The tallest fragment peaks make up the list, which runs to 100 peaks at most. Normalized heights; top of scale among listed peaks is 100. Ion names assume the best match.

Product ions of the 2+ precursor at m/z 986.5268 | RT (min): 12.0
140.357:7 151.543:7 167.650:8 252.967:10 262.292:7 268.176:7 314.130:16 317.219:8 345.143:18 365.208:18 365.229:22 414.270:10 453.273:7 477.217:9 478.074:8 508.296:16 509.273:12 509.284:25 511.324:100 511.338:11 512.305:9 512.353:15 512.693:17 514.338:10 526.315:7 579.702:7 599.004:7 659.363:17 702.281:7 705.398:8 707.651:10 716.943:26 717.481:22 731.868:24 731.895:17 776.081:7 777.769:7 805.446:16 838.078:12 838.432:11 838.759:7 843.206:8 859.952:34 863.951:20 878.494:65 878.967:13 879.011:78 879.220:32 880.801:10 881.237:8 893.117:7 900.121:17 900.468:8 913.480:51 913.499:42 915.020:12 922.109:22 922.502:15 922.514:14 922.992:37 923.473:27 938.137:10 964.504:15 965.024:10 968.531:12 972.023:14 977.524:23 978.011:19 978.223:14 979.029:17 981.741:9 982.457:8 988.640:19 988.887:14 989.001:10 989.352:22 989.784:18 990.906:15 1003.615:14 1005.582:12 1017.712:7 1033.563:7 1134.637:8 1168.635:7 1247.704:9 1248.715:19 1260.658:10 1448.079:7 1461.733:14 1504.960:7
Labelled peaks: [(317.22, "y3"), (414.27, "y4"), (511.32, "y5"), (705.40, "y7"), (1005.58, "y10"), (1134.64, "y11"), (1247.70, "y12"), (878.49, "y17²⁺"), (314.13, "b3"), (838.43, "b8"), (1461.73, "b14"), (863.95, "b17²⁺"), (913.48, "b18²⁺"), (913.50, "y18-NH3²⁺"), (977.52, "precursor-H2O²⁺"), (978.01, "precursor-NH3²⁺"), (509.27, "internal PPEGK")]
Best hit: [Acetyl]-SSPPEGKLETKAGHPPAVK
Probability correct: 99%
Alternative assignments: none
Molecular formula: C87H142N24O28
Calculated mass: 1971.0425 Da
Precursor error: -1.8 ppm
From protein: Death-associated protein 1 (Dap, Q91XC8)
Location: 2-20
Stretches of unproven order: S1-S2, P4-K7, T10-A12, G13-H14

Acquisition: Taxonomy: Mus musculus. Sample conditions: material: pancreas; extract: endogenous peptide extract. The spectra come from peptides that were not subjected to protease digestion. Recorded on timsTOF HT.